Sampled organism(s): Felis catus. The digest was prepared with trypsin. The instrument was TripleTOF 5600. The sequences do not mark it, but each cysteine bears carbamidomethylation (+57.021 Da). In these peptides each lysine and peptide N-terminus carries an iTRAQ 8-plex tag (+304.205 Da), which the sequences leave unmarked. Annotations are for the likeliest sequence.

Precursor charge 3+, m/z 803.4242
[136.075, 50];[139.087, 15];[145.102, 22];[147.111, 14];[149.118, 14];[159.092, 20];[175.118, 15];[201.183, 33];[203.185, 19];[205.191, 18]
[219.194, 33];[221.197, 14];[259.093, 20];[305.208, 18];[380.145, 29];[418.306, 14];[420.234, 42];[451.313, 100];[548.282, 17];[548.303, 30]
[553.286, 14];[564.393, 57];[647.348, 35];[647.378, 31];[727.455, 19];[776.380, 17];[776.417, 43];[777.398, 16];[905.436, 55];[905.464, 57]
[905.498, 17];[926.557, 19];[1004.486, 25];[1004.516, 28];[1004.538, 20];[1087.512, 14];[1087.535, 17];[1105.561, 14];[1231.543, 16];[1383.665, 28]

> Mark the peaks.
[(451.313, "y1 +K"), (564.393, "y2 +I"), (727.455, "y3 +Y"), (926.557, "y5 +AQ"), (420.234, "b1 +D"), (548.303, "b2 +Q"), (647.378, "b3 +V"), (776.417, "b4 +E"), (905.464, "b5 +E"), (1004.516, "b6 +V"), (1105.561, "b7 +T"), (1383.665, "b9 +YD"), (259.093, "EE internal"), (380.145, "TYD internal"), (136.075, "imm(Y)"), (305.208, "intact tag")]

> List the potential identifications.
DQVEEVTYDVAQYIK (99%)

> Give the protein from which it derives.
Ras association domain family member 2 (RASSF2, A0ABI7XIY4), residues 284 to 298.

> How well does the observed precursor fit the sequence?
Theoretical m/z 803.4317; mass error -9.3 ppm.